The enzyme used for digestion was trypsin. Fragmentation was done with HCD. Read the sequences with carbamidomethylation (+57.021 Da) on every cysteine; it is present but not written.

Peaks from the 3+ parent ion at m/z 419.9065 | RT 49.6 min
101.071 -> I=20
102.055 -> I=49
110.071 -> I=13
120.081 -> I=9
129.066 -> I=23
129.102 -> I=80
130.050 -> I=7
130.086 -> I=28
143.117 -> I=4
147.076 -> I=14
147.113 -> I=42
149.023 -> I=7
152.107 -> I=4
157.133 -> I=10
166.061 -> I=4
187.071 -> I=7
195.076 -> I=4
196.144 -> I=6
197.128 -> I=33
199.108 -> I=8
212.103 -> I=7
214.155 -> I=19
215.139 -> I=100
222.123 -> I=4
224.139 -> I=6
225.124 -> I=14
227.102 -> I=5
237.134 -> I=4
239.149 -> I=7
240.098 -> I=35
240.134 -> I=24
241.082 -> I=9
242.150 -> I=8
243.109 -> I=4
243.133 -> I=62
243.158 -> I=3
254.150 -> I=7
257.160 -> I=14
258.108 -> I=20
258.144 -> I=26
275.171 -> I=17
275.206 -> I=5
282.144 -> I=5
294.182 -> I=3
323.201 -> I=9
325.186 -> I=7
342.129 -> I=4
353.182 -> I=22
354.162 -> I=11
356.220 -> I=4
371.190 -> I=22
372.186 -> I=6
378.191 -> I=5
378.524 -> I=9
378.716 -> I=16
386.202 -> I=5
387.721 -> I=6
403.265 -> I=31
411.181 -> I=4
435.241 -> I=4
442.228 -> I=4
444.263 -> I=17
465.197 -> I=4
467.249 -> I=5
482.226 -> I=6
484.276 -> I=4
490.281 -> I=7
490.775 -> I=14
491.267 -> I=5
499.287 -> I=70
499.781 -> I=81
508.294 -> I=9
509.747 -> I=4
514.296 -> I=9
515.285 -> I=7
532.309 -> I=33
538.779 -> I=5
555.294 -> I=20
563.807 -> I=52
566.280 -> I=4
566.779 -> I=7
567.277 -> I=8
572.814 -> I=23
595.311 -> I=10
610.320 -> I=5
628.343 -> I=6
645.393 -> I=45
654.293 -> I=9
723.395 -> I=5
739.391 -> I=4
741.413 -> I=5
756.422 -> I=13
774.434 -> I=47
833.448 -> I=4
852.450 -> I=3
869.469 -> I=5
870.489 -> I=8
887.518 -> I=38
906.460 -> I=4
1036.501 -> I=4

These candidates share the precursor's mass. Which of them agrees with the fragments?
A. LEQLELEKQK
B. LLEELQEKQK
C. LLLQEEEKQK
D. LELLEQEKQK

A, peptide LEQLELEKQK.

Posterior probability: 0.99
Fragment ions: 101.071 is imm. Q | 102.055 is imm. E | 129.102 is y1-H2O | 130.086 is y1-NH3 | 147.113 is y1 | 214.155 is internal QL-CO | 215.139 is a2 | 225.124 is b2-H2O | 240.098 is internal EQ-H2O | 242.150 is internal QL | 243.133 is b2 | 257.160 is y2-H2O | 258.108 is internal EQ | 258.144 is y2-NH3 | 275.171 is y2 | 323.201 is y5 2+ | 353.182 is b3-H2O | 354.162 is b3-NH3 | 356.220 is internal LEL | 371.190 is b3 | 378.716 is y6-H2O 2+ | 386.202 is internal EKQ | 387.721 is y6 2+ | 403.265 is y3 | 444.263 is y7 2+ | 467.249 is b4-NH3 | 484.276 is b4 | 499.287 is y8-H2O 2+ | 499.781 is y8-NH3 2+ | 508.294 is y8 2+ | 514.296 is y4-H2O | 515.285 is y4-NH3 | 532.309 is y4 | 563.807 is y9-H2O 2+ | 572.814 is y9 2+ | 595.311 is b5-H2O | 645.393 is y5 | 756.422 is y6-H2O | 774.434 is y6 | 870.489 is y7-NH3 | 887.518 is y7